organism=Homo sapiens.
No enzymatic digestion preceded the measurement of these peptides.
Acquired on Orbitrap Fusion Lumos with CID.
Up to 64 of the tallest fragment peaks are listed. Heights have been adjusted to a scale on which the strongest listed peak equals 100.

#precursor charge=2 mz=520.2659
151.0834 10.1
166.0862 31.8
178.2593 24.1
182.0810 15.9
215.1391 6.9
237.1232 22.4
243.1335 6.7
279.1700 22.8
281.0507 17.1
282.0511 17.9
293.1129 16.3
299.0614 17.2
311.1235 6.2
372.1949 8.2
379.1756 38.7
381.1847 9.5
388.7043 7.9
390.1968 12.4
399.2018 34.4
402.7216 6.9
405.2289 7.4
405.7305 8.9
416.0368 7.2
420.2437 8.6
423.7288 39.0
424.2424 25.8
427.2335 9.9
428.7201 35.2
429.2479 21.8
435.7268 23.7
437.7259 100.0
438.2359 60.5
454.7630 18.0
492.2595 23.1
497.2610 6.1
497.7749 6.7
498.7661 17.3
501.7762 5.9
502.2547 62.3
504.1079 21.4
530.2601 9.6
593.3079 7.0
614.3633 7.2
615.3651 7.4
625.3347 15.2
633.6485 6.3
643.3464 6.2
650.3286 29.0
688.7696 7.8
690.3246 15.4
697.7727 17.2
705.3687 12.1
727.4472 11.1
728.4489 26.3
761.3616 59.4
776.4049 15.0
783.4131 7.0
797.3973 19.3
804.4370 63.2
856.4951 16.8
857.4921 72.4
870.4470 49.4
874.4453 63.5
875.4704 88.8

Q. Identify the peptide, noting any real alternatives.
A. EIFGTIGM[Oxidation]R, probable, 90%; alternatively GETM[Oxidation]RVAIF, unlikely, 5%
Different peptides fit this precursor.

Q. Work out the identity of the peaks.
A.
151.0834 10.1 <?>
166.0862 31.8 <?>
178.2593 24.1 <?>
182.0810 15.9 <?>
215.1391 6.9 <a2>
237.1232 22.4 <?>
243.1335 6.7 <b2>
279.1700 22.8 <?>
281.0507 17.1 <?>
282.0511 17.9 <?>
293.1129 16.3 <?>
299.0614 17.2 <?>
311.1235 6.2 <?>
372.1949 8.2 <b3-H2O>
379.1756 38.7 <y3>
381.1847 9.5 <?>
388.7043 7.9 <?>
390.1968 12.4 <?>
399.2018 34.4 <y7^2>
402.7216 6.9 <?>
405.2289 7.4 <?>
405.7305 8.9 <?>
416.0368 7.2 <?>
420.2437 8.6 <?>
423.7288 39.0 <?>
424.2424 25.8 <?>
427.2335 9.9 <?>
428.7201 35.2 <?>
429.2479 21.8 <?>
435.7268 23.7 <?>
437.7259 100.0 <?>
438.2359 60.5 <?>
454.7630 18.0 <?>
492.2595 23.1 <y4>
497.2610 6.1 <?>
497.7749 6.7 <?>
498.7661 17.3 <?>
501.7762 5.9 <?>
502.2547 62.3 <?>
504.1079 21.4 <?>
530.2601 9.6 <b5-H2O>
593.3079 7.0 <y5>
614.3633 7.2 <?>
615.3651 7.4 <?>
625.3347 15.2 <?>
633.6485 6.3 <?>
643.3464 6.2 <b6-H2O>
650.3286 29.0 <y6>
688.7696 7.8 <?>
690.3246 15.4 <?>
697.7727 17.2 <?>
705.3687 12.1 <?>
727.4472 11.1 <?>
728.4489 26.3 <?>
761.3616 59.4 <?>
776.4049 15.0 <?>
783.4131 7.0 <?>
797.3973 19.3 <y7>
804.4370 63.2 <?>
856.4951 16.8 <?>
857.4921 72.4 <?>
870.4470 49.4 <?>
874.4453 63.5 <?>
875.4704 88.8 <?>

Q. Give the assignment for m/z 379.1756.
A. The signal at m/z 379.1756 corresponds to y3, namely the last 3 residues (GMR), charge 1+.

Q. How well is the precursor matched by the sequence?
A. Theoretical m/z 520.2657; mass error +0.4 ppm.

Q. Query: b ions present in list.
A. b2.

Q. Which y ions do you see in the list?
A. y3, y4, y5, y6 and y7.